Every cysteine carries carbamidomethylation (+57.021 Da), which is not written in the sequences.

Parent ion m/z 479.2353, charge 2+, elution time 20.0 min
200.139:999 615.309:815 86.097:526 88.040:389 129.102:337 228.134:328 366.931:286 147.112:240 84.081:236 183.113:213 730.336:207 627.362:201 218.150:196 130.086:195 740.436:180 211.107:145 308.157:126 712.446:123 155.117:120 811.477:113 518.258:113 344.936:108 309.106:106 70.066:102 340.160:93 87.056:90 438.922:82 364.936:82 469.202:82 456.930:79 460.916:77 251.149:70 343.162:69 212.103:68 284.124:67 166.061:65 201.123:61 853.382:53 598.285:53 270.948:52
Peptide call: NLDPNQEK (prob. 99%)
Modified residues: none | Formula: C39H64N12O16 | Monoisotopic mass: 956.4563 Da | Explained intensity: 69% | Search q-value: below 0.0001 | Source protein: Glycosyltransferase (BATR1942_14760, A0ABM5M178) | Protein positions: 273-280 | Organism: Bacillus atrophaeus
Peak identities: imm(P) (70.066); imm(K-NH3) (84.081); imm(L/I) (86.097); a_1 (87.056); imm(D) (88.040); y_1-H2O (129.102); y_1-NH3 (130.086); y_1 (147.112); a_2 (200.139); b_2-NH3 (211.107); internal PN (212.103); b_2 (228.134); y_5++ (308.157); internal PNQ (340.160); b_3 (343.162); internal PNQE (469.202); y_4 (518.258); y_5-NH3 (598.285); y_5 (615.309); y_6 (730.336)

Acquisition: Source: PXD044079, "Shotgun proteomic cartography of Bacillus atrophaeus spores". Sample origin: Bacillus atrophaeus ATCC 9372. The sample: strain: ATCC 9372; material: spores; extract: SDS-PAGE single band, trypsin digest. Protease used: trypsin. The mass spectrometer was Q Exactive HF.